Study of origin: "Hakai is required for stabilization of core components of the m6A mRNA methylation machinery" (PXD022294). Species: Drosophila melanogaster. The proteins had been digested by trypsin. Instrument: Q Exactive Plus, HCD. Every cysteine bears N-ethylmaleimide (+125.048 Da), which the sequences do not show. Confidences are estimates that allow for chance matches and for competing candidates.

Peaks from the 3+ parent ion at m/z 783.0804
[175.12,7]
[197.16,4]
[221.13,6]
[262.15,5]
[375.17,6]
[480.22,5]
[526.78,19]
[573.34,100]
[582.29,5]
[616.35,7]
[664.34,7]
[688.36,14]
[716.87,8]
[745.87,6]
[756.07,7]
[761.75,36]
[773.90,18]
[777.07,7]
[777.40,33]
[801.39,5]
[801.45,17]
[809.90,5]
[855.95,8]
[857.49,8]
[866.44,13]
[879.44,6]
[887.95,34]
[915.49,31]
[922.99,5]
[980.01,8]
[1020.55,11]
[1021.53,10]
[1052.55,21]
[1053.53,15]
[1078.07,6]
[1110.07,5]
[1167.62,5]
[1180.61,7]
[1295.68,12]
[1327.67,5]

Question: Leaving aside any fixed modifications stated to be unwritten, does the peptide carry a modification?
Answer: Yes. Present: oxidation on M3.

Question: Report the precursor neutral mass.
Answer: 2346.219 Da, calculated as (m/z − 1.00728) × 3.

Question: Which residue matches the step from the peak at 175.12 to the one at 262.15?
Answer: Difference 87.03, in line with serine (S) (residue mass 87.03).

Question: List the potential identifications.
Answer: KIM(ox)NLLQYFQHNLDPTISR [99%]

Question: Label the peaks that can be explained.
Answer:
y1 175.12
y2 262.15
internal IM(ox)N 375.17
internal HNLD 480.22
y9^2+ 526.78
y5 573.34
y10-NH3^2+ 582.29
b5 616.35
y11^2+ 664.34
y6 688.36
b11^2+ 716.87
y12^2+ 745.87
precursor-CH4SO^3+ 761.75
b12^2+ 773.90
precursor-H2O^3+ 777.07
precursor-NH3^3+ 777.40
y13-NH3^2+ 801.39
y7 801.45
y13^2+ 809.90
b7 857.49
y14^2+ 866.44
b14-NH3^2+ 879.44
b14^2+ 887.95
y8 915.49
y15^2+ 922.99
y16^2+ 980.01
b8 1020.55
y17-CH4SO^2+ 1021.53
y9 1052.55
y17^2+ 1053.53
y18-CH4SO^2+ 1078.07
y18^2+ 1110.07
b9 1167.62
y10 1180.61
b10 1295.68
y11 1327.67

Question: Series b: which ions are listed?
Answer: b5, b7, b8, b9, b10, b11, b12 and b14.

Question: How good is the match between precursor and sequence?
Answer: The computed m/z is 783.0791; the error is therefore +1.7 ppm.

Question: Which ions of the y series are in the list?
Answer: y1, y2, y5, y6, y7, y8, y9, y10, y11, y12, y13, y14, y15, y16, y17 and y18.

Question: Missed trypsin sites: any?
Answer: 1 missed, following K1.